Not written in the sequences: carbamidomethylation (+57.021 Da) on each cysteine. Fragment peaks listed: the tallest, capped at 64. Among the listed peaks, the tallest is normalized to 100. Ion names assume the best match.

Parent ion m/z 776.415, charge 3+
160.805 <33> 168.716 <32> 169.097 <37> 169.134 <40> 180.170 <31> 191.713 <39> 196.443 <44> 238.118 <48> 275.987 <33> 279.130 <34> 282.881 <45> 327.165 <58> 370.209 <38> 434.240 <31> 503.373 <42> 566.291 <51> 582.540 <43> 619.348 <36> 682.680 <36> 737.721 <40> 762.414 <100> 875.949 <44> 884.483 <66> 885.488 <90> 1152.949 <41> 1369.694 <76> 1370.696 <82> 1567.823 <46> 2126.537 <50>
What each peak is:
884.483  y(9)
1369.694  y(14)
169.097  b(2) +AP
327.165  b(4) +SA
566.291  b(7) +APA
762.414  b(9) +PV
238.118  b(3)-18
1370.696  y(14) isotope
Sequence: APSAAPAPVPVPASETPSAADKPAK, high, 90%
Mods: none | Formula: C103H167N27O34 | Bond coverage: 6 of 24 | Measured neutral mass: 2326.223 Da | Order not fixed by the main ion series: A1-P2, S3-A4, A5-A7, P8-V9, P10-V11, P12-T16, P17-K25

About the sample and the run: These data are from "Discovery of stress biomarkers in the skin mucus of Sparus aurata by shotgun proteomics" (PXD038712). The material is from Sparus aurata. The sample: material: skin mucus; treatment: hypoxia. Digestion protease: trypsin. The instrument used was Q Exactive.